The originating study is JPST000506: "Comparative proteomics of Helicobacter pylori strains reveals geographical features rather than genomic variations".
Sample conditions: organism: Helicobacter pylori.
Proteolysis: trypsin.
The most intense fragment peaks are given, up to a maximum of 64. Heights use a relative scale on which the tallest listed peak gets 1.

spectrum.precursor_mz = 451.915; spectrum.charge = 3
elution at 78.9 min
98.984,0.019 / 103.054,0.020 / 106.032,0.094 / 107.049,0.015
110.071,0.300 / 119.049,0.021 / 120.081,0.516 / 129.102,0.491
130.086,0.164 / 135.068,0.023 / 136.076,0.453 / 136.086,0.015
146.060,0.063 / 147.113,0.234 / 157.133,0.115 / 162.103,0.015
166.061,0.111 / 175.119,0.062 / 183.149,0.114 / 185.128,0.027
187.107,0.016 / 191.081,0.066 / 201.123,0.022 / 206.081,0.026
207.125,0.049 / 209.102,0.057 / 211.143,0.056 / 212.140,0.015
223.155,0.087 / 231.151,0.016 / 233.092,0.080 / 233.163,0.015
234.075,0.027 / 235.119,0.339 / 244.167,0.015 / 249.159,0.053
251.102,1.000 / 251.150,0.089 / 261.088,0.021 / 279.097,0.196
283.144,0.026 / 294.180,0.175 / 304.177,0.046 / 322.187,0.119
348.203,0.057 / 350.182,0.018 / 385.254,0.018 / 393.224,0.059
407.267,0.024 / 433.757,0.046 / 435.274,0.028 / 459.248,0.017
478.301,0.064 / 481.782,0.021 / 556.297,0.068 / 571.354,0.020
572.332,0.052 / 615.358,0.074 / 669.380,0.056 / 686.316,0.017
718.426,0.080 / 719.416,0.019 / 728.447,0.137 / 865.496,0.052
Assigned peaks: y(1) 147.113, y(2) 294.180, y(3) 407.267, y(4) 478.301, y(5) 615.358, y(6) 728.447, y(7) 865.496, y(8)^2 481.782, b(2) 279.097, y(1)-H2O 129.102, y(1)-NH3 130.086, b(2)-H2O 261.088, a(2) 251.102, int AI-CO 157.133, int LP-CO 183.149, int AI 185.128, int PH-CO 207.125, int HA 209.102, int LP 211.143, int HI-CO 223.155, int PH 235.119, int HI 251.150, int IHA 322.187, int LPH 348.203, int IHAI 435.274, int HIHA 459.248, int PHIHA 556.297, int PHIHAI 669.380, imm(H) 110.071, imm(F) 120.081, imm(Y) 136.076
Top hit: DYLPHIHAIFK
Probability correct: 99%
Alternatives: -
Mods: none; Molecular formula: C66H96N16O15; Monoisotopic mass: 1352.7241 Da; Bonds covered: 9 of 10; Order not shown by the fragments: D1-Y2